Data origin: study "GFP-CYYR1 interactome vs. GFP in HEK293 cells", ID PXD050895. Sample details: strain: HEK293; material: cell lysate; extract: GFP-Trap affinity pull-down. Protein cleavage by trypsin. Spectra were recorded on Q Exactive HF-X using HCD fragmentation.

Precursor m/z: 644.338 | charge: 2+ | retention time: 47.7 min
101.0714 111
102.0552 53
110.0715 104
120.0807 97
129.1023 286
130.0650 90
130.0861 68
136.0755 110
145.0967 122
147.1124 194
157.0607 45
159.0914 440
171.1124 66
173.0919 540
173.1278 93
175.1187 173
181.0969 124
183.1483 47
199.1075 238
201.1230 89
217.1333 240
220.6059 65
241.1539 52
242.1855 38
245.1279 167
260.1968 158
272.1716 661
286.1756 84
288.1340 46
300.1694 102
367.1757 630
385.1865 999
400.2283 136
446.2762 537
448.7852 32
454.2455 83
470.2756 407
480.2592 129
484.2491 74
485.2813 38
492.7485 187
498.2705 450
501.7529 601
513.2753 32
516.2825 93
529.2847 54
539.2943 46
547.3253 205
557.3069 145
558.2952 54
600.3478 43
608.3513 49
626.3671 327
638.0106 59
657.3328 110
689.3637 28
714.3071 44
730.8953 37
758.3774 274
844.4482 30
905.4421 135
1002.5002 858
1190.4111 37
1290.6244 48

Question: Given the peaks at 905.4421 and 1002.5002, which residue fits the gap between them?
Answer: Observed 97.0581, residue mass 97.0528, matched to proline (P).

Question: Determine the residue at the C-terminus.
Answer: Arginine, symbol R.

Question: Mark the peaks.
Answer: imm. Q at 101.0714, imm. E at 102.0552, imm. F at 120.0807, a2 at 145.0967, b2 at 173.0919, y1 at 175.1187, b3 at 286.1756, y3 at 400.2283, y8-H2O(2+) at 492.7485, y8(2+) at 501.7529, y9(2+) at 558.2952, y5 at 657.3328, y6 at 758.3774, y7 at 905.4421, y8 at 1002.5002

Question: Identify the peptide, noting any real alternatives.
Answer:
* TAIPFTQEPQR (confidence 0.99)